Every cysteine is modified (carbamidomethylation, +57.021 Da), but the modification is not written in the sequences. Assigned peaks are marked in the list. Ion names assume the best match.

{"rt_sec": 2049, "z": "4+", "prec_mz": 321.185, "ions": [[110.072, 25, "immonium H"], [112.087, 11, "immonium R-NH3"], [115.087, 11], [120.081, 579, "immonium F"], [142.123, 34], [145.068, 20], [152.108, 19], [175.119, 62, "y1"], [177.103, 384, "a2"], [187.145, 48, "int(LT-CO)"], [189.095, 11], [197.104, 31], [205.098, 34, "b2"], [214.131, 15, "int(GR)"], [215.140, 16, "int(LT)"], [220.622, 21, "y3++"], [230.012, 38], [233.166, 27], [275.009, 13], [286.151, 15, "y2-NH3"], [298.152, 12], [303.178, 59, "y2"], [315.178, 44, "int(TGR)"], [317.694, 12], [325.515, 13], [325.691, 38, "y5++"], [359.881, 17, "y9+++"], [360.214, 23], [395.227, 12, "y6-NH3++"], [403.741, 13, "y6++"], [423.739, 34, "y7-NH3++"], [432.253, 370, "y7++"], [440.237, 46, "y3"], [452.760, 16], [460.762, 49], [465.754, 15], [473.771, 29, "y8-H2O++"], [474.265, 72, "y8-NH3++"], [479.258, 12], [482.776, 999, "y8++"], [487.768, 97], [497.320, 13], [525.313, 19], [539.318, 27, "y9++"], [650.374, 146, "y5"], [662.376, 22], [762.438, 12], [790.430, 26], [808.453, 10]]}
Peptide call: GFLTGRPLHQR
Certainty: 99%
PTMs: none; Elemental formula: C57H92N20O14; Bonds covered: 8 of 10; Protein match: Cytosolic phospholipase A2 delta (PLA2G4D, Q86XP0); Position in protein: 591-601; Organism: Homo sapiens; Precursor neutral mass: 1280.711 Da

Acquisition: Species of origin: Homo sapiens. Digestion enzyme: trypsin. Fragmentation was carried out by HCD.